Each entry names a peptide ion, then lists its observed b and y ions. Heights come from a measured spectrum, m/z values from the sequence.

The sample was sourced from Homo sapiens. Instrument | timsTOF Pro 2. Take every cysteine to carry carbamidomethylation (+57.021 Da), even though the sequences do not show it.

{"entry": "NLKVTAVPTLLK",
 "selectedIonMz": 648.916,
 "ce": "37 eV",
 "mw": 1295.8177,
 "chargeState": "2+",
 "peaks": [[260.197,475,"y2"],[356.229,493,"b3"],[373.281,385,"y3"],[455.298,325,"b4"],[474.329,211,"y4"],[556.345,162,"b5"],[571.381,999,"y5"],[627.382,541,"b6"],[670.450,120,"y6"],[726.451,373,"b7"],[741.487,343,"y7"],[842.535,608,"y8"],[924.551,60,"b9"],[941.603,60,"y9"],[1037.635,60,"b10"],[1069.698,241,"y10"]]}

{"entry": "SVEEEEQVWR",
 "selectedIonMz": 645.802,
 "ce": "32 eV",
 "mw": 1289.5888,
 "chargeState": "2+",
 "peaks": [[187.108,370,"b2"],[316.150,491,"b3"],[361.198,508,"y2"],[445.193,586,"b4"],[460.267,844,"y3"],[574.235,517,"b5"],[588.325,482,"y4"],[703.278,327,"b6"],[717.368,491,"y5"],[846.410,370,"y6"],[930.405,362,"b8"],[975.453,853,"y7"],[1104.496,999,"y8"],[1116.484,353,"b9"]]}

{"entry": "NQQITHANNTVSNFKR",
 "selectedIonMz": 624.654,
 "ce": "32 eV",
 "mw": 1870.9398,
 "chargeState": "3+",
 "peaks": [[243.109,192,"b2"],[371.167,394,"b3"],[375.716,131,"y6^2"],[450.282,449,"y3"],[454.223,303,"b8^2"],[483.262,323,"y8^2"],[484.251,222,"b4"],[511.244,192,"b9^2"],[540.283,383,"y9^2"],[561.768,146,"b10^2"],[564.325,121,"y4"],[575.802,338,"y10^2"],[644.331,50,"y11^2"],[651.357,999,"y5"],[694.855,510,"y12^2"],[722.358,126,"b6"],[750.426,409,"y6"],[751.397,182,"y13^2"],[793.395,126,"b7"],[815.426,358,"y14^2"],[849.421,55,"b15^2"],[851.473,136,"y7"],[879.456,197,"y15^2"],[965.516,55,"y8"],[1079.559,207,"y9"],[1150.596,217,"y10"]]}

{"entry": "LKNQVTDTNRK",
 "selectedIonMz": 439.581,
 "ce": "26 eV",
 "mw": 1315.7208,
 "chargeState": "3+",
 "peaks": [[484.288,630,"b4"],[518.305,999,"y4"],[602.326,630,"y10^2"],[633.331,673,"y5"],[734.379,630,"y6"],[833.448,717,"y7"]]}

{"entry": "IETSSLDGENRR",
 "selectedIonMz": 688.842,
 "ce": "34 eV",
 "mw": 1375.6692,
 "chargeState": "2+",
 "peaks": [[344.182,488,"b3"],[431.214,999,"b4"],[445.263,465,"y3"],[631.327,885,"y5"],[631.330,443,"b6"],[746.354,397,"y6"],[746.357,227,"b7"],[932.421,261,"b9"],[946.470,454,"y8"],[1134.550,272,"y10"],[1202.565,431,"b11"]]}

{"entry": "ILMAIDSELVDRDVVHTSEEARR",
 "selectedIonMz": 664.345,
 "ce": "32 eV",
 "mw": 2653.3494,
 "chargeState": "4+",
 "peaks": [[227.175,149,"b2"],[358.216,999,"b3"],[402.257,328,"y3"],[424.715,969,"y7^2"],[429.253,164,"b4"],[493.244,209,"y8^2"],[592.313,358,"y10^2"],[660.342,358,"y5"],[727.877,686,"y12^2"],[848.422,865,"y7"],[985.481,328,"y8"],[1057.017,552,"y18^2"]]}

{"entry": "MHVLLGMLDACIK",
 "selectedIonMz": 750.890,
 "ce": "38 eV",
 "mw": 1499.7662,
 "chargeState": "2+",
 "peaks": [[260.197,287,"y2"],[269.107,408,"b2"],[368.175,999,"b3"],[420.228,96,"y3"],[481.259,773,"b4"],[491.265,452,"y4"],[594.343,122,"b5"],[606.292,174,"y5"],[651.365,504,"b6"],[719.376,217,"y6"],[782.405,295,"b7"],[850.416,304,"y7"],[907.438,104,"y8"],[1020.522,304,"y9"],[1133.606,469,"y10"],[1232.674,113,"y11"],[1241.584,96,"b11"]]}

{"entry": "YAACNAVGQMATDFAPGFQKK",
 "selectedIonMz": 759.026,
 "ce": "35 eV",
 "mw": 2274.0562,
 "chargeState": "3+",
 "peaks": [[235.108,581,"b2"],[306.145,395,"b3"],[352.708,519,"y6^2"],[403.266,496,"y3"],[461.761,534,"y8^2"],[466.175,503,"b4"],[550.335,178,"y4"],[569.798,496,"y10^2"],[580.218,178,"b5"],[605.317,573,"y11^2"],[607.356,108,"y5"],[651.255,186,"b6"],[670.837,496,"y12^2"],[704.409,999,"y6"],[750.324,349,"b7"],[763.377,372,"y14^2"],[775.446,418,"y7"],[812.911,170,"y15^2"],[848.430,318,"y16^2"],[905.451,93,"y17^2"],[922.515,294,"y8"],[935.404,527,"b9"],[985.467,372,"y18^2"],[1020.985,496,"y19^2"],[1037.542,333,"y9"],[1056.504,697,"y20^2"],[1066.444,85,"b10"],[1137.482,349,"b11"],[1138.589,77,"y10"],[1209.626,170,"y11"],[1340.667,194,"y12"],[1353.556,186,"b13"],[1571.662,217,"b15"]]}